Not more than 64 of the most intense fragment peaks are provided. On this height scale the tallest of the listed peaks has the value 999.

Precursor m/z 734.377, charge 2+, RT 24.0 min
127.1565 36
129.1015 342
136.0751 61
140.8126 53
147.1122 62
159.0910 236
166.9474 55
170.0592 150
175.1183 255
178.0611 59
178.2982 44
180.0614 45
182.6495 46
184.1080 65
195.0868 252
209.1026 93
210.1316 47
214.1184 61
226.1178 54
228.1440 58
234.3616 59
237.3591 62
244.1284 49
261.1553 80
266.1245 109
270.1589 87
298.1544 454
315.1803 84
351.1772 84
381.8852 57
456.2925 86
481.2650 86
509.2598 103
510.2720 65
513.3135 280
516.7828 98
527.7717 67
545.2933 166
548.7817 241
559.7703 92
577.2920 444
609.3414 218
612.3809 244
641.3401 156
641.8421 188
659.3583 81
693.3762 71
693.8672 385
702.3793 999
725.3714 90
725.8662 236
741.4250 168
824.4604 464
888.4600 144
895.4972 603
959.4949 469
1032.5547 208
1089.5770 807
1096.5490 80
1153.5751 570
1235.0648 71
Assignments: 159.0910: Imm-W | 175.1183: y1 | 228.1440: y2-H2O | 266.1245: internal GHA | 298.1544: b2-NH3 | 315.1803: b2 | 456.2925: y4 | 481.2650: a4 | 509.2598: b4 | 513.3135: y5 | 516.7828: y10-CH4SO^2 | 545.2933: y11-CH4SO^2 | 548.7817: y10^2 | 577.2920: y11^2 | 609.3414: y12-CH4SO^2 | 612.3809: y6 | 641.3401: y12^2 | 641.8421: y12^2 isotope | 702.3793: precursor-CH4SO^2 | 725.3714: precursor-H2O^2 | 725.8662: precursor-NH3^2 | 741.4250: y7 | 824.4604: y8-CH4SO | 888.4600: y8 | 895.4972: y9-CH4SO | 959.4949: y9 | 1032.5547: y10-CH4SO | 1089.5770: y11-CH4SO | 1096.5490: y10 | 1153.5751: y11
Likeliest peptide: WKGHAM[+15.9949]EVGPLAR (confidence 99%)
Chemical formula: C65H102N20O17S
Calculated monoisotopic mass: 1466.7453 Da
Share of listed intensity explained: 75%
Cleavages seen: 10 of 12
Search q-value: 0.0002
From protein: Nickel-dependent hydrogenase, large subunit (Fjoh_3907, A5FD05)
Protein positions: 379-391
Species: Flavobacterium johnsoniae
Stretches of unproven order: P10-A12

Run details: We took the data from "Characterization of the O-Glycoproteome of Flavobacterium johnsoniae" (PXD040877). Taxonomy: Flavobacterium johnsoniae UW101. Experimental condition: strain: UW101; extract: SDS-PAGE gel bands, trypsin digest. The protease here was trypsin. Acquisition was done on Orbitrap Fusion Lumos.